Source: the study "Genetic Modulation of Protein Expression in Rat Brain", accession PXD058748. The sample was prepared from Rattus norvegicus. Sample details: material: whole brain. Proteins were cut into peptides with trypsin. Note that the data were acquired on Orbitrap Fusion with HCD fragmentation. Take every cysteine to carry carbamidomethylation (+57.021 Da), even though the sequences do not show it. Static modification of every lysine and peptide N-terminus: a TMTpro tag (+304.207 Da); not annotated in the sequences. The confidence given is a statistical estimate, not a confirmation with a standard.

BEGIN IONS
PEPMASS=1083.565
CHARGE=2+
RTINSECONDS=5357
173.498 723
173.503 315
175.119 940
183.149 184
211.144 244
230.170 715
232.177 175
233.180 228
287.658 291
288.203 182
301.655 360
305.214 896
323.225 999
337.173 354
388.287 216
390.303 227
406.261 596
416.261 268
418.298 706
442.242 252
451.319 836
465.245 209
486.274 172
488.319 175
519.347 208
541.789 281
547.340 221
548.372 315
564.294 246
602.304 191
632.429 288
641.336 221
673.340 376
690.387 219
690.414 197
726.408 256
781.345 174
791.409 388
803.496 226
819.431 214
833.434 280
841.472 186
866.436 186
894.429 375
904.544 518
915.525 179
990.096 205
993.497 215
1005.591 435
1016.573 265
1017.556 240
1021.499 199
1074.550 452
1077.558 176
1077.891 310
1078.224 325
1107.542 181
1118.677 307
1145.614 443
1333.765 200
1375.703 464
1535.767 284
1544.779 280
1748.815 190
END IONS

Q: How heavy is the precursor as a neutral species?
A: 2165.115 Da; that is (m/z − 1.00728) times 2.

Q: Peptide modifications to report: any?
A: The answer is no.

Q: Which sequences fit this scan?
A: {"LEEDTEETSGLLEQLR": "90%"}

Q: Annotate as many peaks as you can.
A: y(1) (175.119) | y(2) (288.203) | y(3) (416.261) | y(8) (915.525) | y(9) (1016.573) | y(10) (1145.614) | y(12) (1375.703) | y(15) (1748.815) | b(1) (418.298) | b(2) (547.340) | b(4) (791.409) | b(6) (1021.499) | a(1) (390.303) | a(2) (519.347) | parent-18^2 (1074.550) | whole tag (305.214)

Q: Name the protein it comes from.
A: Golgin A3 (Golga3, D3ZLD5), residues 795 to 810.